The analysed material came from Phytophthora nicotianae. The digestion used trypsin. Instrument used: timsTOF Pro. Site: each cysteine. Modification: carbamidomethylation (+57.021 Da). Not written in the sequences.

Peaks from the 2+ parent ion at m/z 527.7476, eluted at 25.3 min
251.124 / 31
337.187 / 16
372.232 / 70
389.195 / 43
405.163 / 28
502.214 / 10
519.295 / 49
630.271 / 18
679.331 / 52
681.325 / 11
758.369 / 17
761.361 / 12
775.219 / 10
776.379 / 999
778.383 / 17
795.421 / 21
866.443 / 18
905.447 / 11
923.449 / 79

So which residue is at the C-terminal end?
Lysine (K)

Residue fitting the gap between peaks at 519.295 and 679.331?
The gap equals 160.036 and corresponds to cysteine (C) with carbamidomethylation, which has a residue mass of 160.031.

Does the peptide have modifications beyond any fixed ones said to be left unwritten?
No reportable modification.

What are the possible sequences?
MFPCFPQK - 0.99

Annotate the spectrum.
251.124 -> a(2), 502.214 -> internal PCFP, 519.295 -> y(4), 630.271 -> internal PCFPQ, 679.331 -> y(5), 776.379 -> y(6), 923.449 -> y(7)

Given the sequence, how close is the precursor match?
Calc. m/z 527.7461, error +2.9 ppm.

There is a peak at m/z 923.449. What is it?
The peak at m/z 923.449 comes from y(7), that is, the last 7 residues (FPCFPQK), charge 1+.